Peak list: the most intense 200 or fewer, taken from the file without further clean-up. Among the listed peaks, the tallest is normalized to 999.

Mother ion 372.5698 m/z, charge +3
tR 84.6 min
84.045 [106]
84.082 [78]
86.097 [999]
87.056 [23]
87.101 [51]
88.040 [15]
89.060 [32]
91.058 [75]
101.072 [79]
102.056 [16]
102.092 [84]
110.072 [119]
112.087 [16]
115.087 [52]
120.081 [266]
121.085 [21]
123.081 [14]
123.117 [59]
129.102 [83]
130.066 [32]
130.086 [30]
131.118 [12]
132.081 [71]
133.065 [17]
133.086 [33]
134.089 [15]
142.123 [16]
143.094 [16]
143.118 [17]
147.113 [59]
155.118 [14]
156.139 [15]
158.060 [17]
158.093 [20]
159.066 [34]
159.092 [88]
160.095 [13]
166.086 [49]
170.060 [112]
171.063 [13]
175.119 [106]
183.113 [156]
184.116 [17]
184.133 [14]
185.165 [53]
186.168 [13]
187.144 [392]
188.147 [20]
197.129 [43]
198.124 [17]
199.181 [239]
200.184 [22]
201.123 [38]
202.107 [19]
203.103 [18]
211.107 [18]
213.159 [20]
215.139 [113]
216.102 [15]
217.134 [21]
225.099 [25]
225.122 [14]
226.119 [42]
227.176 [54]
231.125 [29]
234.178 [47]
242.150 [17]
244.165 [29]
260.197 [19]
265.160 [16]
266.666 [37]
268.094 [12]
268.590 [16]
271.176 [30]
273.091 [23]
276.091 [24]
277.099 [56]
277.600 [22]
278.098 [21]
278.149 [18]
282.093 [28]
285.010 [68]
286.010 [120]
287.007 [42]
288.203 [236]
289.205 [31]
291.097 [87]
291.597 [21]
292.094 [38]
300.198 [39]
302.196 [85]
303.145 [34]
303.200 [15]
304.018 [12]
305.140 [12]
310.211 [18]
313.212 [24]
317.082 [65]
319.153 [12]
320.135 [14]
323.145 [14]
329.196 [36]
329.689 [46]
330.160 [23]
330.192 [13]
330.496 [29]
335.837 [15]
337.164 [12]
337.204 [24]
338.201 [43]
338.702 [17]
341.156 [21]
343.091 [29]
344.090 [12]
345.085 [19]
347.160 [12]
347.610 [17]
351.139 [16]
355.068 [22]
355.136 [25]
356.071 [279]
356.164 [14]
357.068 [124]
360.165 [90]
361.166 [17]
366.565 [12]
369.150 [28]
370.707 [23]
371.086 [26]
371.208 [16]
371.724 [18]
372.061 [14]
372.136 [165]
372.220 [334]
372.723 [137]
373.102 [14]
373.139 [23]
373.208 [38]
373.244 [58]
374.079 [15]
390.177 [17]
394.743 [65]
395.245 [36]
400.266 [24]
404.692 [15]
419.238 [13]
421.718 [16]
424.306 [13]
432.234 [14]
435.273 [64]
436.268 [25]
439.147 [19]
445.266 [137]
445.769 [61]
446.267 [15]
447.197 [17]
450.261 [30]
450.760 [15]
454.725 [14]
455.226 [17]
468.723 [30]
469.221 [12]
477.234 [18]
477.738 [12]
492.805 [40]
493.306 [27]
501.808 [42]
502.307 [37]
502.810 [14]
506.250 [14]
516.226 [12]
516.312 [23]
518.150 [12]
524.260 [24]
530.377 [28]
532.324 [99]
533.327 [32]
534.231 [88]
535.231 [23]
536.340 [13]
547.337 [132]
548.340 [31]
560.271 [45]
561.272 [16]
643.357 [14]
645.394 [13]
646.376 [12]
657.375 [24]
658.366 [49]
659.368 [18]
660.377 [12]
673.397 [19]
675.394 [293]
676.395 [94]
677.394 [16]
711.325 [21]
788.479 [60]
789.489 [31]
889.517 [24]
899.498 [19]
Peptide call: LLTLQFRPK 99%
Mods: none
Formula: C53H90N14O12
Calculated monoisotopic mass: 1114.6863 Da
Bonds covered: 8 of 8
Source protein: Putative ATP-dependent RNA helicase YLR419W (YLR419W, Q06698)
Taxon: Saccharomyces cerevisiae
Neutral mass: 1114.688 Da
Identified fragments: 147.113 is y1; 244.165 is y2; 400.266 is y3; 547.337 is y4; 675.394 is y5; 338.201 is y5^2+; 788.479 is y6; 394.743 is y6^2+; 445.266 is y7^2+; 501.808 is y8^2+; 227.176 is b2; 129.102 is y1-18; 130.086 is y1-17; 658.366 is y5-17; 329.689 is y5-17^2+; 492.805 is y8-18^2+; 310.211 is b3-18; 199.181 is a2; 366.565 is precursor-18^3+; 432.234 is internal QFR; 84.045 is Q-17 immonium; 84.082 is K-17 immonium; 86.097 is L/I immonium; 101.072 is Q immonium; 112.087 is R-17 immonium; 120.081 is F immonium; 87.101 is L/I immonium iso1; 121.085 is F immonium iso1; 200.184 is a2 iso1; 330.192 is y5-17^2+ iso1; 338.702 is y5^2+ iso1; 395.245 is y6^2+ iso1; 445.769 is y7^2+ iso1; 446.267 is y7^2+ iso2; 493.306 is y8-18^2+ iso1; 502.307 is y8^2+ iso1; 502.810 is y8^2+ iso2; 548.340 is y4 iso1; 659.368 is y5-17 iso1; 660.377 is y5-17 iso2; 676.395 is y5 iso1; 677.394 is y5 iso2; 789.489 is y6 iso1

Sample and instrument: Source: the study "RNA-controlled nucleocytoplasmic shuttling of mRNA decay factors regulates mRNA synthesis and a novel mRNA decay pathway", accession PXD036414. organism=Saccharomyces cerevisiae. FLAG-tagged Xrn1 interactome affinity purified from yeast, separated by SDS-PAGE, in-gel trypsin digestion, LC-MS/MS on Q Exactive. Experimental condition: treatment: anti-FLAG pull-down (bait Xrn1-FLAG); extract: SDS-PAGE in-gel tryptic digest. Proteolytic enzyme: trypsin. Acquired on Q Exactive with HCD.